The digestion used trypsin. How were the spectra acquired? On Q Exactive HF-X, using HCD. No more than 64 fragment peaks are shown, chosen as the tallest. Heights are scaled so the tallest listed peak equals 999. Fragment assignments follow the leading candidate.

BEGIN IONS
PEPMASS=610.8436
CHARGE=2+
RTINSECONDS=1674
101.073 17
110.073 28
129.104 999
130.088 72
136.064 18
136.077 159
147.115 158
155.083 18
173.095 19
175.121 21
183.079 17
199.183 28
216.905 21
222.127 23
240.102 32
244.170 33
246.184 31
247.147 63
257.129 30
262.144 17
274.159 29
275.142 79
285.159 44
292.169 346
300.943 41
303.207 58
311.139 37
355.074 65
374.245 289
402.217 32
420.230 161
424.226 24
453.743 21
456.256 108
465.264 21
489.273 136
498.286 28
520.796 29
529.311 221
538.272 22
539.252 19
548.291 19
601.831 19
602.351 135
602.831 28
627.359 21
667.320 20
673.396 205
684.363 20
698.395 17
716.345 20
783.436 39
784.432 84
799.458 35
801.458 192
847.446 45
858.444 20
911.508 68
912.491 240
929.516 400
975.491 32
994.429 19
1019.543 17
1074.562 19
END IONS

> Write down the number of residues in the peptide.
Residues: 11.

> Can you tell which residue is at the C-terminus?
Lysine [K].

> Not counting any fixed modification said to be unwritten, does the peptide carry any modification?
No, none to report.

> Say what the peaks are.
- y1 +K, 147.115
- y2 +V, 246.184
- y3 +G, 303.207
- y4 +A, 374.245
- y5 +D, 489.273
- y7 +AI, 673.396
- y8 +Q, 801.458
- y9 +Q, 929.516
- y9^2+, 465.264
- y10^2+ +K, 529.311
- b2 +YK, 292.169
- b3 +Q, 420.230
- b4 +Q, 548.291
- b7 +AID, 847.446
- b7^2+, 424.226
- b10 +AGV, 1074.562
- y1-H2O, 129.104
- y1-NH3, 130.088
- y8-NH3, 784.432
- y9-H2O, 911.508
- y9-NH3, 912.491
- y9-H2O^2+, 456.256
- y10-NH3^2+, 520.796
- b2-H2O, 274.159
- b2-NH3, 275.142
- b3-H2O, 402.217
- internal-QQ, 257.129
- imm Q, 101.073
- imm Y, 136.077

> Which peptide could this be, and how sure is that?
- YKQQAIDAGVK - confident

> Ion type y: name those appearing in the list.
y1, y2, y3, y4, y5, y7, y8, y9 and y10.